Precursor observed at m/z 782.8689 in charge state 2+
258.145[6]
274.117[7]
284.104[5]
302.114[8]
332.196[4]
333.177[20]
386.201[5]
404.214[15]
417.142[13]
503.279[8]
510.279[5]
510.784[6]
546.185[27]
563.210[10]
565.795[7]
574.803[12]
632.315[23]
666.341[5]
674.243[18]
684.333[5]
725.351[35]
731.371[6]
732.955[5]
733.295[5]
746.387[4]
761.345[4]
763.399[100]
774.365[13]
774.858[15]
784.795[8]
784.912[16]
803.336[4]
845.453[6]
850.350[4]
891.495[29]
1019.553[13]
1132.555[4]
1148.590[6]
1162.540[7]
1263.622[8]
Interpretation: DWDEQKPYVAGEK [0.99]
Mods: none; Formula: C70H101N17O24; Share of listed intensity explained: 78%; Bond coverage: 10 of 12
Peaks accounted for:
763.399 y7
725.351 y12++
891.495 y8
546.185 b4
632.315 y11++
333.177 y3
674.243 b5
404.214 y4
417.142 b3
774.365 precursor-NH3++
1019.553 y9
574.803 y10++
503.279 y5
1263.622 y11
302.114 b2
274.117 a2
565.795 y10-H2O++
258.145 y2-H2O
510.784 y9++ iso1
1148.590 y10
386.201 y4-H2O
666.341 y6
284.104 b2-H2O
510.279 y9++

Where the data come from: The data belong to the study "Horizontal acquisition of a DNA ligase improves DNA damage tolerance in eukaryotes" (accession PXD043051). In terms of species, the sample is from Adineta vaga. Sample conditions: material: whole animal soluble protein extract. The digesting enzyme was trypsin. The instrument used was timsTOF Pro.